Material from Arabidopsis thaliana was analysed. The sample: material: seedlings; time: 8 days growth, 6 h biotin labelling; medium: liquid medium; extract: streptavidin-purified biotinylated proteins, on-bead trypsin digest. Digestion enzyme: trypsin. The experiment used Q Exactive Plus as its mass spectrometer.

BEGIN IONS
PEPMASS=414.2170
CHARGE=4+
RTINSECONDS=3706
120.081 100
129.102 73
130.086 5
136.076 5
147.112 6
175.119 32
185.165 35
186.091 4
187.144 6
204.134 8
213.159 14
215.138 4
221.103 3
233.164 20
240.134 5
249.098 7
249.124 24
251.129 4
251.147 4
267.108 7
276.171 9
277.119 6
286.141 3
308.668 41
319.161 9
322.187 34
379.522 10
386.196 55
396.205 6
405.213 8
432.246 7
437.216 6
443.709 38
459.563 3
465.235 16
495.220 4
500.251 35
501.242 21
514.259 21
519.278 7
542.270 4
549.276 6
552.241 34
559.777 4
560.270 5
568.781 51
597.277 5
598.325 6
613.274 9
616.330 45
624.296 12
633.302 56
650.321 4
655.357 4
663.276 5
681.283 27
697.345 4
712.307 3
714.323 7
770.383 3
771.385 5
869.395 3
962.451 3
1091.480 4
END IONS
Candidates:
#1 IFKEHLDGGRPGGDR (99%)
Chemical formula: C71H112N24O22; Theoretical neutral mass: 1652.8383 Da; Error: +0.4 ppm; Explained intensity: 53%; Bond coverage: 9 of 14; Observed mass: 1652.839 Da; Order taken from the database: G8-R10, P11-D14
Peaks accounted for:
120.081,Imm-F
175.119,y1
233.164,a2
249.098,EH-H2O internal
251.147,HL internal
267.108,EH internal
276.171,FK internal
286.141,LDG internal
379.522,y11+++
386.196,y8++
405.213,FKE internal
443.709,y9++
465.235,y13+++
495.220,EHLD internal
500.251,y10++
501.242,y5
514.259,y14+++
542.270,FKEH internal
559.777,y11-H2O++
560.270,y11-NH3++
568.781,y11++
624.296,y12-H2O++
633.302,y12++
655.357,b5
697.345,y13++
771.385,y8